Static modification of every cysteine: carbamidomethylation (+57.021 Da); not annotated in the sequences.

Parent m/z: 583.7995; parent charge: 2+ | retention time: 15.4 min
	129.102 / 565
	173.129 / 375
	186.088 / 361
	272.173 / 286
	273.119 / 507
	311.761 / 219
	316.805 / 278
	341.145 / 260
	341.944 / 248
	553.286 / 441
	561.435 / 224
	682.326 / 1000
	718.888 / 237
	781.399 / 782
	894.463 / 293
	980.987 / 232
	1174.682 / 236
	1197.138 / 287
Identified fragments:
272.173 → y2
553.286 → y5
682.326 → y6
781.399 → y7
186.088 → b2
273.119 → b3
Peptide candidates:
1. ANSLVESGHPR (confidence 0.99)
Calculated monoisotopic mass: 1165.5840 Da
Precursor error: +0.4 ppm
Intensity explained: 49%
Bonds covered: 6 of 10
Cleavage: one end was not made by the enzyme

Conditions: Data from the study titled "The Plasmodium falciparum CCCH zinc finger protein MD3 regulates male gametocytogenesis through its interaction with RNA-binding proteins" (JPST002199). Conditions of this sample: organism: Plasmodium falciparum. Proteolytic enzyme: trypsin. The method of fragmentation was HCD.